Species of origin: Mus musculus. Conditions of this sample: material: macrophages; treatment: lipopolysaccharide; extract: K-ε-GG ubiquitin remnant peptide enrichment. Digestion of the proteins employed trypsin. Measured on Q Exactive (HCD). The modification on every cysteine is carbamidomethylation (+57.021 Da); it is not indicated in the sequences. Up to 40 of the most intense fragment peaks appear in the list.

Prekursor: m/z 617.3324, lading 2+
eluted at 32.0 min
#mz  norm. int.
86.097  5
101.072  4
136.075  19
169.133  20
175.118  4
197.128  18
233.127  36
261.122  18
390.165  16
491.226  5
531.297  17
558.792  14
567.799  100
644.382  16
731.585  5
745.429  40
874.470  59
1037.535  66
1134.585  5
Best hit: VPYETLNK[GG]R
Probability correct: 0.99
Elemental formula: C54H88N16O17
Precursor mass error: -0.9 ppm
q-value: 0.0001
Protein match: E3 ubiquitin-protein transferase MAEA (Maea, Q4VC33)
Taxon: Mus musculus
Observed mass: 1232.650 Da
Order not fixed by the main ion series: N7-K8
Peaks accounted for: 86.097: imm L/I, 136.075: imm Y, 169.133: a2, 175.118: y1, 197.128: b2, 233.127: int PY-CO, 261.122: int PY, 390.165: int PYE, 531.297: y3, 558.792: y8-H2O^2, 567.799: y8^2, 644.382: y4, 745.429: y5, 874.470: y6, 1037.535: y7, 1134.585: y8